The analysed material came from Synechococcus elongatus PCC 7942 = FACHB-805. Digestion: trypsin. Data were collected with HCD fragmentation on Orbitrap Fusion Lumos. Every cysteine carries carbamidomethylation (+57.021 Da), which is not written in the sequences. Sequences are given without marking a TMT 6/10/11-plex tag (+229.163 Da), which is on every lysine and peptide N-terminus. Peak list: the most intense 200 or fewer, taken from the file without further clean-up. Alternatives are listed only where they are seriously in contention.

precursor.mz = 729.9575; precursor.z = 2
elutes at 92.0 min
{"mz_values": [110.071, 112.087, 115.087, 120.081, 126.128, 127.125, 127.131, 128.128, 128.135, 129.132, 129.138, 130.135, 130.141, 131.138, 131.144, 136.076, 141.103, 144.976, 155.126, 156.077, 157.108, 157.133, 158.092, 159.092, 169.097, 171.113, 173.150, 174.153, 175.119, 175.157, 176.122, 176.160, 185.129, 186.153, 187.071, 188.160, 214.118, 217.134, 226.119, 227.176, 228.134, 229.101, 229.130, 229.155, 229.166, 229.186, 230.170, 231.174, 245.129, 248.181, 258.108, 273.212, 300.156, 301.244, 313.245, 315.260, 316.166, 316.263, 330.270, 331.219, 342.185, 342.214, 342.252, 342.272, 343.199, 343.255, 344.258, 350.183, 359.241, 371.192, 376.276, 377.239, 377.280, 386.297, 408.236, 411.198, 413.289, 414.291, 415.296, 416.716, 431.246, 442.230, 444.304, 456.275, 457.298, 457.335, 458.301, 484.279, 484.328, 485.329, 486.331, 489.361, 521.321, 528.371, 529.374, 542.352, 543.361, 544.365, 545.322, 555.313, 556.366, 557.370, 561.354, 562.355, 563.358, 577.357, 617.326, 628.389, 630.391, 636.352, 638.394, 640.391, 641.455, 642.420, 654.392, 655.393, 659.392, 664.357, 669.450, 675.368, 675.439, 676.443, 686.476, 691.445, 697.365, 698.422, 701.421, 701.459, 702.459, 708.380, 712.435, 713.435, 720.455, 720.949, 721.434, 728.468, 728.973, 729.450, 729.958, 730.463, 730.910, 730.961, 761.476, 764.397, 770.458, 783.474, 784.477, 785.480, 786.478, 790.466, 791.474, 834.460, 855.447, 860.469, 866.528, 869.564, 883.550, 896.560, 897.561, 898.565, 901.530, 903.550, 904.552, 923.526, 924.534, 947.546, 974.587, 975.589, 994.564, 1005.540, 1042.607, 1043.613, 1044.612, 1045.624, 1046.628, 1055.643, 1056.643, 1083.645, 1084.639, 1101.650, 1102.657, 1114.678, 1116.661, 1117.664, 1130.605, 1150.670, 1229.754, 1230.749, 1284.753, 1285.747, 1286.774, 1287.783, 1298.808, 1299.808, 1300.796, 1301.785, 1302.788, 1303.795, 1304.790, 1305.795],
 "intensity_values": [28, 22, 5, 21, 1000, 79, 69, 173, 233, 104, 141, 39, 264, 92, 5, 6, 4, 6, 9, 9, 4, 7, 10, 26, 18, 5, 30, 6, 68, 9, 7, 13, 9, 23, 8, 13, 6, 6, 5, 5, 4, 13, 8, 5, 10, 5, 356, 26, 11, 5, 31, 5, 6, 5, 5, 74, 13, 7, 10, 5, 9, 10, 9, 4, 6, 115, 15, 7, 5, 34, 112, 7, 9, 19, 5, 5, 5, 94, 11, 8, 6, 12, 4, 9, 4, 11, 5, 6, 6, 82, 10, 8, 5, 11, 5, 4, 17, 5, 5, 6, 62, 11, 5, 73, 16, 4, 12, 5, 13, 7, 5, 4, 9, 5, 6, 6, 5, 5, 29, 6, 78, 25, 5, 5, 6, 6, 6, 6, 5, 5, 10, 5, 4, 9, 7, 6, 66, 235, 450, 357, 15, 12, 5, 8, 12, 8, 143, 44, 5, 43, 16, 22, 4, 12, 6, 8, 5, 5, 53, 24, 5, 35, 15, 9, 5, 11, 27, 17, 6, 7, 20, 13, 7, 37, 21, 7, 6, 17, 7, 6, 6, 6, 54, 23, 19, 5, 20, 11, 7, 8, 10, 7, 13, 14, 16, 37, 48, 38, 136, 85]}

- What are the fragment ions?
  376.276 y1 +K, 562.355 y2 +W, 675.439 y3 +L, 790.466 y4 +D, 903.550 y5 +L, 974.587 y6 +A, 1045.624 y7 +A, 1116.661 y8 +A, 343.255 b1 +L, 414.291 b2 +A, 485.329 b3 +A, 556.366 b4 +A, 669.450 b5 +L, 784.477 b6 +D, 897.561 b7 +L, 1083.645 b8 +W, 315.260 a1, 386.297 a2, 457.335 a3, 528.371 a4, 641.455 a5, 869.564 a7, 1055.643 a8, 720.949 precursor-H2O++, 729.958 precursor++, 157.133 int. AL-CO, 185.129 int. AL, 214.118 int. AAA, 300.156 int. ALD, 371.192 int. AALD, 159.092 W immonium, 230.170 tag ion, 126.128 tag reporter, 127.125 tag reporter, 127.131 tag reporter, 128.128 tag reporter, 128.135 tag reporter, 129.132 tag reporter, 129.138 tag reporter, 130.135 tag reporter, 130.141 tag reporter, 131.138 tag reporter, 131.144 tag reporter, 231.174 tag ion 13C, 316.263 a1 13C, 344.258 b1 13C, 377.280 y1 13C, 415.296 b2 13C, 486.331 b3 13C, 529.374 a4 13C, 557.370 b4 13C, 563.358 y2 13C, 676.443 y3 13C, 730.463 precursor++ 13C, 730.961 precursor++ 13C2, 785.480 b6 13C, 786.478 b6 13C2, 791.474 y4 13C, 898.565 b7 13C, 904.552 y5 13C, 975.589 y6 13C, 1046.628 y7 13C, 1056.643 a8 13C, 1084.639 b8 13C, 1117.664 y8 13C

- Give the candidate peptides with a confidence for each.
  LAAALDLWK
Estimated confidence: almost certain

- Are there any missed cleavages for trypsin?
  None.

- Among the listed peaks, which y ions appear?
  y1, y2, y3, y4, y5, y6, y7 and y8.